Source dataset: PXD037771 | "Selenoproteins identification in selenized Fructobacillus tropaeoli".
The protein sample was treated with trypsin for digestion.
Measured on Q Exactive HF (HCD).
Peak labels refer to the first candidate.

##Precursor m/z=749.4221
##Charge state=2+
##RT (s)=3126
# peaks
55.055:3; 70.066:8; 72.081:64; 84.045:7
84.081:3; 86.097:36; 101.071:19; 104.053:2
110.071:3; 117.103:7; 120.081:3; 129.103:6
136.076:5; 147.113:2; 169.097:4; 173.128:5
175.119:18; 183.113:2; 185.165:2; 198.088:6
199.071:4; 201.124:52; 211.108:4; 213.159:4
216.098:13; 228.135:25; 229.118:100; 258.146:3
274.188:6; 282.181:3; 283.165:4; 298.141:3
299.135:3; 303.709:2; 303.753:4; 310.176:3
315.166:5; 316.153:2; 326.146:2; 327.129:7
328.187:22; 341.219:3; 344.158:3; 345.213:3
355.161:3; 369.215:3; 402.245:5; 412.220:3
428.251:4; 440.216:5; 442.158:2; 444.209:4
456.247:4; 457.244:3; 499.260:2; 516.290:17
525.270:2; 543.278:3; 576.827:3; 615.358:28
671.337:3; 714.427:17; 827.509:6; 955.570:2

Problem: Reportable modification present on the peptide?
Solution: Modifications to report: none.

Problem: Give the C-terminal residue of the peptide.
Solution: The residue is arginine (R).

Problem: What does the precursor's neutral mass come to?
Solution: 1496.830 Da, which is the difference m/z − 1.00728 multiplied by 2.

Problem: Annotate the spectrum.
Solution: y1 = 175.119, y2 = 274.188, y3 = 402.245, y4 = 516.290, y5 = 615.358, y6 = 714.427, y7 = 827.509, y9 = 955.570, b2 = 229.118, b3 = 328.187, b4 = 456.247, b5 = 543.278, b7 = 671.337, y4-NH3 = 499.260, y11-H2O(2+) = 576.827, b2-H2O = 211.108, b3-H2O = 310.176, b5-H2O = 525.270, a2 = 201.124, a4 = 428.251, int(LV-CO) = 185.165, int(QS-H2O) = 198.088, int(LV) = 213.159, int(QS) = 216.098, int(VQ) = 228.135, int(VQS) = 315.166, int(LVQ) = 341.219, int(QSGA) = 344.158, imm(V) = 72.081, imm(Q-NH3) = 84.045, imm(L/I) = 86.097, imm(Q) = 101.071

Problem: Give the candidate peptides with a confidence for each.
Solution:
- DLVQSGALVVNQVR (very high, 99%)

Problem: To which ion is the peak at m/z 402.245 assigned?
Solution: m/z 402.245 is identified as y3, representing the last 3 residues (QVR), charge 1+.